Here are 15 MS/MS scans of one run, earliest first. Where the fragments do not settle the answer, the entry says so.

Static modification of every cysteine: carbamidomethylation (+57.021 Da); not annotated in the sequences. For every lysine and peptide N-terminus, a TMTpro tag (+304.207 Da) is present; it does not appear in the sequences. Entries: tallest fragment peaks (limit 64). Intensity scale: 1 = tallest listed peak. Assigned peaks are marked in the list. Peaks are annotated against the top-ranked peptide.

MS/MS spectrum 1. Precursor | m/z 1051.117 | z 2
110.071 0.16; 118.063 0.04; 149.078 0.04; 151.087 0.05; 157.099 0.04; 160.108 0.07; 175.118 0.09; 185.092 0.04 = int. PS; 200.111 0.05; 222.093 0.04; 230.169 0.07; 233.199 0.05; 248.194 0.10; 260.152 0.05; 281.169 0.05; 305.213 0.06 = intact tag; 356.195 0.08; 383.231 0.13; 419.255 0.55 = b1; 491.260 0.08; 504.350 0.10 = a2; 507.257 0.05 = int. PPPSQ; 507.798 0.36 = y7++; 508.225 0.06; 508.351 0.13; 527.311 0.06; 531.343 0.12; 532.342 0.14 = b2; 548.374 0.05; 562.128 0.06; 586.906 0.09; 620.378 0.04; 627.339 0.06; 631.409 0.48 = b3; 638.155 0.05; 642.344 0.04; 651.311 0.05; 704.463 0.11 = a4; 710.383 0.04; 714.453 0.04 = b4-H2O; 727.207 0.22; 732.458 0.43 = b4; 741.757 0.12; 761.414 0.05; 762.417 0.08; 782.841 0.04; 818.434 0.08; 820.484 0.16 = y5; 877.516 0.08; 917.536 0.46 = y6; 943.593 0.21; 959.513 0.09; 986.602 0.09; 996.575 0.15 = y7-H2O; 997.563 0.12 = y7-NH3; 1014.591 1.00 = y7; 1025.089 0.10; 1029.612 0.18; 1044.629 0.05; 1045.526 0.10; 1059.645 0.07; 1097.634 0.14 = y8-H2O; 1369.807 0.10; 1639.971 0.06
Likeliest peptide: NIVTPRTPPPSQGK with an M+1 precursor
Reliability: very likely, 90%
Calculated monoisotopic mass: 2099.2348 Da

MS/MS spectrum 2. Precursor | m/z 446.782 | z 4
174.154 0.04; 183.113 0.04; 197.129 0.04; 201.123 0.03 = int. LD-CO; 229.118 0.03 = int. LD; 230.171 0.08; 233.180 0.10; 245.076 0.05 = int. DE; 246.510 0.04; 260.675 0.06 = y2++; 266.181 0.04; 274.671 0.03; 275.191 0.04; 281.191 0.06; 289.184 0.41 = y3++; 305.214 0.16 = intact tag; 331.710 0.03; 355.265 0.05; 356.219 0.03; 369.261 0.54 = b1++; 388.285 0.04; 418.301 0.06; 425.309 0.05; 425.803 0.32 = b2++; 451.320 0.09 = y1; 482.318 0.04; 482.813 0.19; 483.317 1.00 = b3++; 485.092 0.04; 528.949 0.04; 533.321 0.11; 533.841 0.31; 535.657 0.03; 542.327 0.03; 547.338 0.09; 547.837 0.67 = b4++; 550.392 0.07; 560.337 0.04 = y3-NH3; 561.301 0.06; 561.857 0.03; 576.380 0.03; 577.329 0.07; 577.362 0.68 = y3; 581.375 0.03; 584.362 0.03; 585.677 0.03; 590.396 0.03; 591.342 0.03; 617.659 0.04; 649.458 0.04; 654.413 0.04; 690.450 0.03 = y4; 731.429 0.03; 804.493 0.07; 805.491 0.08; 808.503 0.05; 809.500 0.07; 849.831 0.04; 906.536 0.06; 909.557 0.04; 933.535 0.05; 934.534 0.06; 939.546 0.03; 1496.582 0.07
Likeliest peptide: KLDELGS(-h2o)K
Reliability: very likely, 90%
Calculated monoisotopic mass: 1783.1025 Da

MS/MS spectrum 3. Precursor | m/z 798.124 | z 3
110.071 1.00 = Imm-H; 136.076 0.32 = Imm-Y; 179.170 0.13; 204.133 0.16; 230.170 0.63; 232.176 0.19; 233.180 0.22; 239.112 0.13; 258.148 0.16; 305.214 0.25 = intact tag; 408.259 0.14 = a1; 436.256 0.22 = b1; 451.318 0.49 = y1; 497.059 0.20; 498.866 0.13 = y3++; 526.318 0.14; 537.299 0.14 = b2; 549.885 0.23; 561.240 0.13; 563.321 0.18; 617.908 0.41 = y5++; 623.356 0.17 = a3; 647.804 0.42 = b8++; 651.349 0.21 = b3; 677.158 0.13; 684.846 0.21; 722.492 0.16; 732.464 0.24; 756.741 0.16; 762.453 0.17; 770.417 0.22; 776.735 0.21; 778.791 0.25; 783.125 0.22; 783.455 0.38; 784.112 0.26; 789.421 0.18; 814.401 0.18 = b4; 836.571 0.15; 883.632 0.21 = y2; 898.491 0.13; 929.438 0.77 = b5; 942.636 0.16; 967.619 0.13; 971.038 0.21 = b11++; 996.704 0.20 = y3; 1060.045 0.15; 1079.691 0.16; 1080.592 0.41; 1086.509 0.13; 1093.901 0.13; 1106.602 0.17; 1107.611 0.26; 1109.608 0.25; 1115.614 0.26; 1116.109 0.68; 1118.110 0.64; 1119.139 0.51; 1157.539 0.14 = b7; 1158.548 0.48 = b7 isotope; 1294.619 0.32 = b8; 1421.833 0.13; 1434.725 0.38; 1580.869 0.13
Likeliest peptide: MTNYDVEHTIKK with an M+1 precursor
Reliability: near certain, 99%
Calculated monoisotopic mass: 2390.3450 Da

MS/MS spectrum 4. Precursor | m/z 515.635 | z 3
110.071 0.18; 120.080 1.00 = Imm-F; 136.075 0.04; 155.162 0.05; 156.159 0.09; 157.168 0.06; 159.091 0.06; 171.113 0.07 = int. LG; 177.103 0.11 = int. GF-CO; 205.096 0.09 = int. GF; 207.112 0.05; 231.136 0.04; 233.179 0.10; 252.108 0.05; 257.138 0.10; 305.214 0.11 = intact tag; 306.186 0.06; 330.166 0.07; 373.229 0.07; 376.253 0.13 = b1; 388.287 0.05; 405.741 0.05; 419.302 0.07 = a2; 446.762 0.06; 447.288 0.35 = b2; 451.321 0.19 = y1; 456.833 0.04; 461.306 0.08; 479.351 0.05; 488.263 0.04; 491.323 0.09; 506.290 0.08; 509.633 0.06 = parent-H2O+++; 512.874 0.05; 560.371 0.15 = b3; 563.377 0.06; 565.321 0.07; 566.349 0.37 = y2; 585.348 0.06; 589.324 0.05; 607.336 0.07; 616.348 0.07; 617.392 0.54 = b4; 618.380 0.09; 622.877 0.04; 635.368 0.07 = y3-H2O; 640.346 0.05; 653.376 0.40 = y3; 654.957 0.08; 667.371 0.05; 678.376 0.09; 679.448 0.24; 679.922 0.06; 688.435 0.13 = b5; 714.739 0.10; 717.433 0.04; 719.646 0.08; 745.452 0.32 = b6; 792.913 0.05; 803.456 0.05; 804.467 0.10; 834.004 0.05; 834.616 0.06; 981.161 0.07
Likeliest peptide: AALGAGFSDK
Reliability: near certain, 99%
Calculated monoisotopic mass: 1543.8855 Da
Termini: one end was not made by the enzyme

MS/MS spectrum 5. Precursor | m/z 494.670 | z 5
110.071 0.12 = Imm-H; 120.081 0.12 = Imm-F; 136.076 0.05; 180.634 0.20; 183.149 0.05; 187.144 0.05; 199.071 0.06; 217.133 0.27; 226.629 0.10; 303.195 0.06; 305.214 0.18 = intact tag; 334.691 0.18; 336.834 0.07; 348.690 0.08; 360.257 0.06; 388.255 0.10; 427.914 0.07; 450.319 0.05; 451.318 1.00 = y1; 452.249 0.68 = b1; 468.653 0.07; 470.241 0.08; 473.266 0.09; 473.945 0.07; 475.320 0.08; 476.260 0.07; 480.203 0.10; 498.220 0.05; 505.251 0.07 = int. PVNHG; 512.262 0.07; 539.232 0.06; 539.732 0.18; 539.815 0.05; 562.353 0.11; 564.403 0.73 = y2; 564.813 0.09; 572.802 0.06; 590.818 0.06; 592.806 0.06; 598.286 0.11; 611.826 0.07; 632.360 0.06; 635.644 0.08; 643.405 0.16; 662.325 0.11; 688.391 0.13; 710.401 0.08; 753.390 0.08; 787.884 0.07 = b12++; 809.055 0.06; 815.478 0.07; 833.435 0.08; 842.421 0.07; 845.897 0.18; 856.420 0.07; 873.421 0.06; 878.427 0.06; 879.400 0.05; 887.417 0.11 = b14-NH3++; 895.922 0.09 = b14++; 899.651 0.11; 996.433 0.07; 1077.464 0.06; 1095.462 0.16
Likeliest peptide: M(ox)PFPVNHGASSEDTLLK with an M+2 precursor
Reliability: likely, 70%

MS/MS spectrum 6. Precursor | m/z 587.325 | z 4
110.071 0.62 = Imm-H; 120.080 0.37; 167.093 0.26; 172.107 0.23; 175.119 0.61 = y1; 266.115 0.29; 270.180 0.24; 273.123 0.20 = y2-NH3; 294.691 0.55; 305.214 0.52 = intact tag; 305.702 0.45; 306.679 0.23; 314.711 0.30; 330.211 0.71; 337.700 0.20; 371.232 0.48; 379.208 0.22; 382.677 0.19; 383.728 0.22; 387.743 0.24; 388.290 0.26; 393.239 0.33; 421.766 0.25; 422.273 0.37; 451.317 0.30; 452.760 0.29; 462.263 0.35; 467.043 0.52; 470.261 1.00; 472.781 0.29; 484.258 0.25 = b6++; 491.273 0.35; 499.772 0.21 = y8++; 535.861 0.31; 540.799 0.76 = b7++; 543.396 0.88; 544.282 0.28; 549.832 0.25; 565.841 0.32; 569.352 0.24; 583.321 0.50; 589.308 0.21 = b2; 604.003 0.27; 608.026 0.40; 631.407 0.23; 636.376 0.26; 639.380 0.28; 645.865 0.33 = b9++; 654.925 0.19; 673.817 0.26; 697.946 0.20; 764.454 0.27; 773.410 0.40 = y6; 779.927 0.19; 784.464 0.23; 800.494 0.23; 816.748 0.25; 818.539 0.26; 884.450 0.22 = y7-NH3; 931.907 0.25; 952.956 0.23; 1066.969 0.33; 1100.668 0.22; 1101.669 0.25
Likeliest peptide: M(ox)HLAGHLPLGPQLEQLDR with an M+1 precursor
Reliability: toss-up, 60%

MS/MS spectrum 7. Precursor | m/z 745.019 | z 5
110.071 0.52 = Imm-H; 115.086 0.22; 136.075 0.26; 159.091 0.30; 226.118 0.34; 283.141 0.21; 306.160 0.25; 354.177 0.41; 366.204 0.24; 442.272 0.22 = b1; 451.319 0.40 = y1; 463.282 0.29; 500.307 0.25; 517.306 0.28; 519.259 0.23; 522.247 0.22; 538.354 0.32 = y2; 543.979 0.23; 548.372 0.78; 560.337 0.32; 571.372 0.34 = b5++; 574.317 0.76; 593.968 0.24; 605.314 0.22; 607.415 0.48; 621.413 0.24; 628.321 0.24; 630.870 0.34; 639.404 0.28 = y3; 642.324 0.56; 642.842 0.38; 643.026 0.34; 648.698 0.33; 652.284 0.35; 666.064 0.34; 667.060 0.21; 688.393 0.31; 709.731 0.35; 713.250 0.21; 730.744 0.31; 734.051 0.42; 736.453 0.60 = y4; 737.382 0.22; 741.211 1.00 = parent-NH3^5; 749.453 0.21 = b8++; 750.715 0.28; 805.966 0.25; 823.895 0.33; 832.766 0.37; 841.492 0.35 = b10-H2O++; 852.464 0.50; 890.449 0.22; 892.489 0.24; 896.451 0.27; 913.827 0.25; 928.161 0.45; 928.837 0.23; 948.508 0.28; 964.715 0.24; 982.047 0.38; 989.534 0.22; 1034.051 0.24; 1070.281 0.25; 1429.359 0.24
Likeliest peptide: HKPGIVQETTFDLGGDIHSGTALPTSK with an M+2 precursor
Reliability: very likely, 90%
Calculated monoisotopic mass: 3718.0512 Da

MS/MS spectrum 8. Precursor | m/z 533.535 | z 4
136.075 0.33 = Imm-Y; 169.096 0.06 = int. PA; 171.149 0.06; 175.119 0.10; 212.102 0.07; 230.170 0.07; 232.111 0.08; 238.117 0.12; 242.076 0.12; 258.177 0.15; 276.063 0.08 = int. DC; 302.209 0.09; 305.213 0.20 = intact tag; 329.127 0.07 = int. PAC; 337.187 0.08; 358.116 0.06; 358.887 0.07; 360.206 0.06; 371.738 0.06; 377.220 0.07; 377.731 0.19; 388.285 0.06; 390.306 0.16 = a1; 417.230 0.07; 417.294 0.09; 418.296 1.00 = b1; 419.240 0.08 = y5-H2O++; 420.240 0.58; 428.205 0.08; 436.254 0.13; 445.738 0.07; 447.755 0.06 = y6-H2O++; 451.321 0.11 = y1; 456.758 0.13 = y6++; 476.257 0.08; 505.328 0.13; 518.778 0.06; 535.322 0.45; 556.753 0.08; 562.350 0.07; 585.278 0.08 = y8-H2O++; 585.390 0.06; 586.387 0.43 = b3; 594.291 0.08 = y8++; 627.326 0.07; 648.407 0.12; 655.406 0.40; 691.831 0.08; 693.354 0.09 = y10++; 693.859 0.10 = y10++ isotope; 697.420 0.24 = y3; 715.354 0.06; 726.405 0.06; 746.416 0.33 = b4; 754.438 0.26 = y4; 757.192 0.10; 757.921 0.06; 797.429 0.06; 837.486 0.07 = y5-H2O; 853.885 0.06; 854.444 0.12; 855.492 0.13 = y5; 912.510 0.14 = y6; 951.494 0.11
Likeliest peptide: LPACVVDCGTGYT(-h2o)K
Reliability: very likely, 85%
Calculated monoisotopic mass: 2130.1099 Da

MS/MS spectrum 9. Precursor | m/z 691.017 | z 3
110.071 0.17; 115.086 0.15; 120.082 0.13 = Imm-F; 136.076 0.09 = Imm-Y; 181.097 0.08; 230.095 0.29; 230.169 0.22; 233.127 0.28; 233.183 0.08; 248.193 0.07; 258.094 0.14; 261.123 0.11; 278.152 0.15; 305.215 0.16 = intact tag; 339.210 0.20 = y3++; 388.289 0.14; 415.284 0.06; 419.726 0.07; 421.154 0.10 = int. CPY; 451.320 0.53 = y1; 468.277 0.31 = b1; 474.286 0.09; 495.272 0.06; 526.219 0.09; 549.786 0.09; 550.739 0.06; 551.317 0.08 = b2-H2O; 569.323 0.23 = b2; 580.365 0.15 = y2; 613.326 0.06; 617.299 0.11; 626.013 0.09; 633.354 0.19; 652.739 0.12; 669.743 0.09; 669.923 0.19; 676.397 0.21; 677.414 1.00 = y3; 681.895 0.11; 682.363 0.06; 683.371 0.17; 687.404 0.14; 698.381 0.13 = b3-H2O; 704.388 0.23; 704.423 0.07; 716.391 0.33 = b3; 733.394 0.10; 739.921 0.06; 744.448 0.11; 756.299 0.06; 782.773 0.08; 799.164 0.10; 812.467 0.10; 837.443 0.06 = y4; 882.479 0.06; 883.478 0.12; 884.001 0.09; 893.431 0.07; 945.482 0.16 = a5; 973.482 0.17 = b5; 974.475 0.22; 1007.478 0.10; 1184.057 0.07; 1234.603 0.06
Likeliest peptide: YTFPCPYCPEK with an M+1 precursor
Reliability: near certain, 99%
Calculated monoisotopic mass: 2069.0248 Da

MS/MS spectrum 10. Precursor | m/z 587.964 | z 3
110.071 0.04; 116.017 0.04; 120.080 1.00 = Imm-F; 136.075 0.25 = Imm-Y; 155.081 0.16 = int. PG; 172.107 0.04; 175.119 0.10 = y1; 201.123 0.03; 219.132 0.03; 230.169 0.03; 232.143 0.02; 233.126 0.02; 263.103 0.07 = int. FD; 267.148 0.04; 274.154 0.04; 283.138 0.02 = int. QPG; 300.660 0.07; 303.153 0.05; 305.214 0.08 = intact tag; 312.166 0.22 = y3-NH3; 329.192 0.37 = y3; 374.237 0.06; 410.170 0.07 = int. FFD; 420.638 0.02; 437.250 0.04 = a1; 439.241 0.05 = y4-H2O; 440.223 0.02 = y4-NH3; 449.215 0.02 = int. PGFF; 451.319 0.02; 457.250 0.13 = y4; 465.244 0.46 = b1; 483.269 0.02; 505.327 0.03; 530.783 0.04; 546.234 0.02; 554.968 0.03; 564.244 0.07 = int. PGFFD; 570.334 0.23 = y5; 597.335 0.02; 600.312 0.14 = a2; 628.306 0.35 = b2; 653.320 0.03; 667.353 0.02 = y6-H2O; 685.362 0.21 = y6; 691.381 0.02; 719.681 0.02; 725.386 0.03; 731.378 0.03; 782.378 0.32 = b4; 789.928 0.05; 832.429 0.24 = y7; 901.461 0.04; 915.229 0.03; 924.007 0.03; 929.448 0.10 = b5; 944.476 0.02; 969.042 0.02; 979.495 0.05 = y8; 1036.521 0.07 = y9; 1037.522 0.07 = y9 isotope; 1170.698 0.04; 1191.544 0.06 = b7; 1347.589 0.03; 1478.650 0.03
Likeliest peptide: CYPGFFDLQPGR with an M+1 precursor
Reliability: near certain, 99%
Calculated monoisotopic mass: 1759.8677 Da

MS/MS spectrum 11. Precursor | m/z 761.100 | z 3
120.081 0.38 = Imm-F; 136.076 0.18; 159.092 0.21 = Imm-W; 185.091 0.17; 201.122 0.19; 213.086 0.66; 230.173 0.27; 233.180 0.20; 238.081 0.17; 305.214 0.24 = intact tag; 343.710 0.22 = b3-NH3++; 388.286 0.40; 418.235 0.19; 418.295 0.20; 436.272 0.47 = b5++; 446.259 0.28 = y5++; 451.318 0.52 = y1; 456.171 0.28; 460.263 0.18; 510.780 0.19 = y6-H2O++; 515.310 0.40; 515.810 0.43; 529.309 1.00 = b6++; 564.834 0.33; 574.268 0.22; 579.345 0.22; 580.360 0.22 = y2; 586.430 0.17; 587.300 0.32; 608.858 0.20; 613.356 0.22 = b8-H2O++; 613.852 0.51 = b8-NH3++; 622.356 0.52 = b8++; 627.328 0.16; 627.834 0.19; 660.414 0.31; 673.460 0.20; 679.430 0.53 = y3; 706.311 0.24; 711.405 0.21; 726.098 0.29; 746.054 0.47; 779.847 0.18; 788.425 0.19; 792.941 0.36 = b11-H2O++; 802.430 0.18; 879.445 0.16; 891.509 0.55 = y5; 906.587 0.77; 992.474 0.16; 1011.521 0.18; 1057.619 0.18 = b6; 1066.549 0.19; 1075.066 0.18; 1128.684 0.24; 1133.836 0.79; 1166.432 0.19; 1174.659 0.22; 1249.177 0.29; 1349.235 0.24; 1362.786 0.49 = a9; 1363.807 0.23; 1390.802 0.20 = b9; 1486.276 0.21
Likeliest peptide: RELPAWVSFPDVEK
Reliability: near certain, 99%
Calculated monoisotopic mass: 2280.2763 Da
Termini: one end was not made by the enzyme

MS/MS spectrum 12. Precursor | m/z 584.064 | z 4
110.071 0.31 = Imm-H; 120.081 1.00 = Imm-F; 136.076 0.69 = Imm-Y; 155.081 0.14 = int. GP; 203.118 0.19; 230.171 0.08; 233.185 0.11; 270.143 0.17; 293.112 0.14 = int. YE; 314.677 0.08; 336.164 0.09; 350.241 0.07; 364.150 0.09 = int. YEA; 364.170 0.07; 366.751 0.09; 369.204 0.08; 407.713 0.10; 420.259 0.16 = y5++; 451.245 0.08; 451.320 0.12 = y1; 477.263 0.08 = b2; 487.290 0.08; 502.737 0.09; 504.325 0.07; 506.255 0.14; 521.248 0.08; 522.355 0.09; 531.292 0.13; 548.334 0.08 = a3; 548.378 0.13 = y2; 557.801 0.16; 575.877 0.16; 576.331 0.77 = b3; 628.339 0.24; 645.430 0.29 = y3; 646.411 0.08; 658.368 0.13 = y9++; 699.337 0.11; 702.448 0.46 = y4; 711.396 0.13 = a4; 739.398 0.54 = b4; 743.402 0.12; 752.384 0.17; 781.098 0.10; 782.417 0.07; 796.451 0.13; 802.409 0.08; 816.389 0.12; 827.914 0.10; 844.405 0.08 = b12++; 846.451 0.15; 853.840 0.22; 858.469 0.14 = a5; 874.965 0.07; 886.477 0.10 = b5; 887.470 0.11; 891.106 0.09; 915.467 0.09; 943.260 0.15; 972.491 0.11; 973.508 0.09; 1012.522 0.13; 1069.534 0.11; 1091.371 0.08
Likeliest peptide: DGVYFMYEALHGPPK with an M+1 precursor
Reliability: near certain, 99%
Calculated monoisotopic mass: 2331.2219 Da

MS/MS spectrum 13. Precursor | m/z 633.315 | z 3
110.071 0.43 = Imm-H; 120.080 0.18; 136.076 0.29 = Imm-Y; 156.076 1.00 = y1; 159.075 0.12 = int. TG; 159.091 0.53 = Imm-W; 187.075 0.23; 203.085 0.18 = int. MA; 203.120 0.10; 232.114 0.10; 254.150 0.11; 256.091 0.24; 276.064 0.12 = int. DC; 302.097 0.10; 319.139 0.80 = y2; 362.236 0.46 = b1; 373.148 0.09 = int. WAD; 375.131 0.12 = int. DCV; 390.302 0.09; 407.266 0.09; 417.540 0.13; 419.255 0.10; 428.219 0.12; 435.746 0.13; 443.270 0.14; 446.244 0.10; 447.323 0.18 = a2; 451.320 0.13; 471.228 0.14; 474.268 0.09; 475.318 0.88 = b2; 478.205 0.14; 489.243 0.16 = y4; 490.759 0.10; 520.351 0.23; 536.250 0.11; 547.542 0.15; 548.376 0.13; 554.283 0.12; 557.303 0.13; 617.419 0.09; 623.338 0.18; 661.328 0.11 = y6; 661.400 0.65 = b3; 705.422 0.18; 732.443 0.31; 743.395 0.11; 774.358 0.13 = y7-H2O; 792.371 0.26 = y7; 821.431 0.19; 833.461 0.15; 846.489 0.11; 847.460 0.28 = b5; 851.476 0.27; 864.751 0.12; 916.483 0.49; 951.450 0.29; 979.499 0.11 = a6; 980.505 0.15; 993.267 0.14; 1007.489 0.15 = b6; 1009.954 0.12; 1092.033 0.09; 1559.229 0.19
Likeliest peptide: GLWADCVMATGLYH
Reliability: near certain, 99%
Calculated monoisotopic mass: 1896.9187 Da
Termini: one end was not made by the enzyme

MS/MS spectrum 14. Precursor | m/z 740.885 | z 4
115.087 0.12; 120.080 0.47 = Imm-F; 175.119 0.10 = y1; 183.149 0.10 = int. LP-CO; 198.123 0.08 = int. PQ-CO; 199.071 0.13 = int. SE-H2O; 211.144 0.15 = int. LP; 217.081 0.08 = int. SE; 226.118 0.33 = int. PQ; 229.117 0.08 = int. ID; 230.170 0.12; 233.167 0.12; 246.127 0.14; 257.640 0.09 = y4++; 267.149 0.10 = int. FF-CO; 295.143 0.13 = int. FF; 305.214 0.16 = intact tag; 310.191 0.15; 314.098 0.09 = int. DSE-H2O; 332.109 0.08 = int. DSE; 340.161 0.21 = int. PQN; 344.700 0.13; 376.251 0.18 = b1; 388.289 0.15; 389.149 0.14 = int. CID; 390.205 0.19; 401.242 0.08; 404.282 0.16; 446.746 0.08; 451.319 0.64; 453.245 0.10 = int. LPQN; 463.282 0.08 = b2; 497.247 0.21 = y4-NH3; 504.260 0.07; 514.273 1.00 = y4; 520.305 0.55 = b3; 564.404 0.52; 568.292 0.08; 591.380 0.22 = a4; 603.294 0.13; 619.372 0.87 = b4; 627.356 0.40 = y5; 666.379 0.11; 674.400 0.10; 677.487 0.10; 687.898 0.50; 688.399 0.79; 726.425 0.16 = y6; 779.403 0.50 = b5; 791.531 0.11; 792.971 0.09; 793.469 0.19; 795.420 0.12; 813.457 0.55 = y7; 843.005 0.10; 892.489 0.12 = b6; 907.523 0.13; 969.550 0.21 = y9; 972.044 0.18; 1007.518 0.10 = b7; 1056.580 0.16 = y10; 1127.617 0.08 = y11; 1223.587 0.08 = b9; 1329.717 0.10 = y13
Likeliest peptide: ASGVCIDSEFFLTTASGVSVLPQNR with an M+1 precursor
Reliability: near certain, 99%
Calculated monoisotopic mass: 2958.5082 Da

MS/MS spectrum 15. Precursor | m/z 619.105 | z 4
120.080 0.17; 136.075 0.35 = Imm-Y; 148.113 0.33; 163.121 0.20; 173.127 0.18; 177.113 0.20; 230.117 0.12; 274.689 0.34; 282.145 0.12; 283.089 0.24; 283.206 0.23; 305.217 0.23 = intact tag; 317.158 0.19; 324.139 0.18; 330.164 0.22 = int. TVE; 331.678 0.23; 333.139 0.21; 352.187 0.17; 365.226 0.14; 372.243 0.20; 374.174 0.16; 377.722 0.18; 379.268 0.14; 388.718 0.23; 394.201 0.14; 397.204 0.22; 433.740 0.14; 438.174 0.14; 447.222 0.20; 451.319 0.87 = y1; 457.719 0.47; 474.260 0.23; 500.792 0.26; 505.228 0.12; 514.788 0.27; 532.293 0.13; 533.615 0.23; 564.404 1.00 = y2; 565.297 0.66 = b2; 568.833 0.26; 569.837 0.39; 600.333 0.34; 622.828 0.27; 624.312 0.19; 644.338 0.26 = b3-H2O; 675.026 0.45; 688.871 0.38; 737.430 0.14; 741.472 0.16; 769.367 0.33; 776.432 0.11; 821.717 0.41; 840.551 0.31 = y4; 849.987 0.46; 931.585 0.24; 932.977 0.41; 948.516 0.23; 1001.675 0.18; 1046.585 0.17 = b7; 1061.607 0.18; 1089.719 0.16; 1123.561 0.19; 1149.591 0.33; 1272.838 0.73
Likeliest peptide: MEPLATVESLEQYLLK with an M+1 precursor
Reliability: very likely, 85%
Calculated monoisotopic mass: 2471.3842 Da

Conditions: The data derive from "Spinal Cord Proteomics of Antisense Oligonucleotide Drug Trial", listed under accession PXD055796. The sample originates from Homo sapiens. Proteolysis was carried out with trypsin. Mass spectrometer: Orbitrap Astral. Fragmentation method: HCD.